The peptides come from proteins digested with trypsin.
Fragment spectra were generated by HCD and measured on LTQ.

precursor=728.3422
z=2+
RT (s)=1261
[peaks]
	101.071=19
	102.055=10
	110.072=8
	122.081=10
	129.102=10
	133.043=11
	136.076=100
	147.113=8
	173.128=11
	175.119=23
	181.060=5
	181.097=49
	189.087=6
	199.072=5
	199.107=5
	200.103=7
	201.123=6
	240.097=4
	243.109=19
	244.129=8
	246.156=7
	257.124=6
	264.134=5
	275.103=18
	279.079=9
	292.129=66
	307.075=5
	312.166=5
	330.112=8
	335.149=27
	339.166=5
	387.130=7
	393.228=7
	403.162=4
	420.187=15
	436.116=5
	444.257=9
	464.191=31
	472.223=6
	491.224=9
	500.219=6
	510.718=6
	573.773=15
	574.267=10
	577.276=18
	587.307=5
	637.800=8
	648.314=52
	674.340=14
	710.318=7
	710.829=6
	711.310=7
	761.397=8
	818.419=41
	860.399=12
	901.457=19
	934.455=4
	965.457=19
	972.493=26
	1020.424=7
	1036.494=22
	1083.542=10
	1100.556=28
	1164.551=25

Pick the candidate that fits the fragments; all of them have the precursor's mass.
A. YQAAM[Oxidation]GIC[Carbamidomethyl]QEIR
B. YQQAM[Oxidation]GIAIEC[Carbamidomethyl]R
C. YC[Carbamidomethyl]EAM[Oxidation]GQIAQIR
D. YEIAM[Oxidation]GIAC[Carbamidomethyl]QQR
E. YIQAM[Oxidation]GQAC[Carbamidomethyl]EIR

Final answer: B, YQQAM[Oxidation]GIAIEC[Carbamidomethyl]R.

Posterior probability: 0.99
Assignments: 175.119: y1 +R, 335.149: y2 +C[Carbamidomethyl], 464.191: y3 +E, 577.276: y4 +I, 648.314: y5 +A, 761.397: y6 +I, 818.419: y7 +G, 965.457: y8 +M[Oxidation], 1036.494: y9 +A, 1164.551: y10 +Q, 292.129: b2 +YQ, 420.187: b3 +Q, 491.224: b4 +A, 901.457: y8-CH4SO, 972.493: y9-CH4SO, 1100.556: y10-CH4SO, 573.773: y10-H2O++, 574.267: y10-NH3++, 637.800: y11-H2O++, 275.103: b2-NH3, 403.162: b3-NH3, 264.134: a2, 200.103: QA internal, 257.124: QQ internal, 101.071: Imm-Q, 102.055: Imm-E, 133.043: Imm-C(cam), 136.076: Imm-Y